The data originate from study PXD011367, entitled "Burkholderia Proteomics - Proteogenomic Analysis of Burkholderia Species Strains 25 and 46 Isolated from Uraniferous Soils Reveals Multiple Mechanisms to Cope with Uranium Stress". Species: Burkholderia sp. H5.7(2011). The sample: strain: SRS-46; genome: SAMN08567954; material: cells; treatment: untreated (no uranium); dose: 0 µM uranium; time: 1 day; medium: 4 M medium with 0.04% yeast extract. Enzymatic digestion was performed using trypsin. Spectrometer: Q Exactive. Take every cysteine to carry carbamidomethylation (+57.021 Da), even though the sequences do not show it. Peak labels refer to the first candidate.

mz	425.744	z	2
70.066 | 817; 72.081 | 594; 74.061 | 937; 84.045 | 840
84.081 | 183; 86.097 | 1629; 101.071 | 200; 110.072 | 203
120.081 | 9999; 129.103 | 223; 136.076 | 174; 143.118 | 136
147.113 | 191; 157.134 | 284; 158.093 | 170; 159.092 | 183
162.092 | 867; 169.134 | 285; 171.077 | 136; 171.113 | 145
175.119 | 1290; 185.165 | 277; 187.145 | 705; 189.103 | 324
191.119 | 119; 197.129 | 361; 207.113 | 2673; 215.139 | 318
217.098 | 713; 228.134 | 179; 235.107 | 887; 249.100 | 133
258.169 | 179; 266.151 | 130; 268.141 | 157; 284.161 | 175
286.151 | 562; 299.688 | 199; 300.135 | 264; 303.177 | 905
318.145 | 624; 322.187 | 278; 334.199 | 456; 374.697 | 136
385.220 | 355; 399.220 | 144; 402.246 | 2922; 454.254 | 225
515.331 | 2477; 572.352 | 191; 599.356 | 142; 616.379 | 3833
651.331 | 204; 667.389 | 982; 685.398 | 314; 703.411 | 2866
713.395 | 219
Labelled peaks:
immonium F	120.081
y5	616.379
y3	402.246
y6	703.411
a2	207.113
y4	515.331
immonium L/I	86.097
y1	175.119
immonium T	74.061
y2	303.177
b2	235.107
immonium Q-NH3	84.045
b2-H2O	217.098
int(TL-CO)	187.145
b3-H2O	318.145
immonium V	72.081
y2-NH3	286.151
int(TL-H2O)	197.129
y3-NH3	385.220
int(TL)	215.139
y6-H2O	685.398
immonium Q	101.071
y5-H2O++	299.688
y4++	258.169
int(VQ)	228.134
y1-NH3	158.093
y5-NH3	599.356
Candidate: FSTLVQR
How sure: secure
Not ruled out: none found
Modified residues: none
Calculated mass: 849.4709 Da
Intensity explained: 82%
Bonds covered: 6 of 6
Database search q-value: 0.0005